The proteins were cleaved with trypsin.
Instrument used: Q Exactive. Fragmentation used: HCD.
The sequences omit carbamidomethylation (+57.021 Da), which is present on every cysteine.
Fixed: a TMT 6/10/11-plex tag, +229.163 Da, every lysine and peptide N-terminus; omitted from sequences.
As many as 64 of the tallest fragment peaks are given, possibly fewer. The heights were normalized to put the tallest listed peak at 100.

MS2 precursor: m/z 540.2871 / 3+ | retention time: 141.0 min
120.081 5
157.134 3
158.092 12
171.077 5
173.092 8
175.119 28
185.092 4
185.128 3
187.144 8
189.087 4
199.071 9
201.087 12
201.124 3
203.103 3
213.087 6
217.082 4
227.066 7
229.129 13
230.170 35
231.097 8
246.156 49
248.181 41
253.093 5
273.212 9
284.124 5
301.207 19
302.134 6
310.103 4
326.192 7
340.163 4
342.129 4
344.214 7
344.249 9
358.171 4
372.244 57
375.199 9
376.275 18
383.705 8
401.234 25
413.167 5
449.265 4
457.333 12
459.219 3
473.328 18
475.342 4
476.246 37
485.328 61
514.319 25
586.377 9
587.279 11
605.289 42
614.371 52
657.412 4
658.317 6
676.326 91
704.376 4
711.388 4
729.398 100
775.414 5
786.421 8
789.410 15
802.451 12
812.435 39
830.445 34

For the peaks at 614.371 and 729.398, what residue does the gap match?
The residue mass of aspartate (D) is 115.027, which matches the gap of 115.027.

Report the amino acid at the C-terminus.
Arginine (R).

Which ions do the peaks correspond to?
ion	m/z
int(AL-CO)	157.134
y1-NH3	158.092
int(AE-CO)	173.092
y1	175.119
int(AL)	185.128
int(DT-CO)	189.087
int(DT-H2O)	199.071
int(AE)	201.087
int(ET-CO)	203.103
int(ET-H2O)	213.087
int(DT)	217.082
y2-NH3	229.129
cleaved tag	230.170
int(ET)	231.097
y2	246.156
a1	273.212
int(AET-H2O)	284.124
b1	301.207
int(AET)	302.134
a2	344.249
y3-NH3	358.171
b2	372.244
y3	375.199
a3	457.333
y4-NH3	459.219
y4	476.246
b3	485.328
a4	586.377
y5-H2O	587.279
y5	605.289
b4	614.371
y6-H2O	658.317
y6	676.326
b5-H2O	711.388
b5	729.398
y7	789.410
a6	802.451
b6-H2O	812.435
b6	830.445

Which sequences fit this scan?
AALEDTLAETEAR - 99%

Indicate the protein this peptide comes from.
Keratin, type I cytoskeletal 19 (KRT19, P08727), residues 318 to 330.

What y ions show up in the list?
y1, y2, y3, y4, y5, y6 and y7.